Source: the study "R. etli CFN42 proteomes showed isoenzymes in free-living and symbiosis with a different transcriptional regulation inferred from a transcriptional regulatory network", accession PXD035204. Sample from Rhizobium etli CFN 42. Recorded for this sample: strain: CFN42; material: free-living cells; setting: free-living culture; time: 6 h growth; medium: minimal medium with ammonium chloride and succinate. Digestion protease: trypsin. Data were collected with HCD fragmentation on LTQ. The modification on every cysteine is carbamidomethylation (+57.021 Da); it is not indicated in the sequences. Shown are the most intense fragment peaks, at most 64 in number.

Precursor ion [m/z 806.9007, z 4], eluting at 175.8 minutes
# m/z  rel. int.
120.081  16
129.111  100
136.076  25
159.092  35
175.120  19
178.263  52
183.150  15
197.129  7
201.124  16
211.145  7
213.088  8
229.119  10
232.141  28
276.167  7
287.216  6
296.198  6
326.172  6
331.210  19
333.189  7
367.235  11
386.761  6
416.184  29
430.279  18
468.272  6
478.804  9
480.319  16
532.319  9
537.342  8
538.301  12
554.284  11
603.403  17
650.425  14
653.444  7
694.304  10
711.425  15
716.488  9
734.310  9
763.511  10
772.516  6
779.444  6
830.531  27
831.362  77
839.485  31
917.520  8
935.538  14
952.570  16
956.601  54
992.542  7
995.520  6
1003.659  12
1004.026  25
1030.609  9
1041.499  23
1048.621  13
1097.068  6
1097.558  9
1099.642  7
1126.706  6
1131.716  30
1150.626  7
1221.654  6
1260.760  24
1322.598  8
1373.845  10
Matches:
  LGIPVVAIIDSNCDPDLIDYPIPGNDDASR (90%)
Mods: only the fixed ones | Formula: C140H222N36O49S | Error: +0.9 ppm | Explained intensity: 25% | From protein: Small ribosomal subunit protein uS2 (rpsB, Q2K8Y7) | Protein positions: 180-209 | Species: Rhizobium etli | Precursor neutral mass: 3223.574 Da | Order taken from the database: L1-V5, V6-A7, I9-Y20, P21-I22, G24-D27, A28-S29
Peak identities:
136.076 → imm Y
175.120 → y1+
296.198 → PVV internal
326.172 → PDL internal
333.189 → y3+
367.235 → GIPV internal
416.184 → y8++
480.319 → b5+
554.284 → PDLID internal
650.425 → b7+
734.310 → y7+
763.511 → b8+
831.362 → y8+
1041.499 → y10+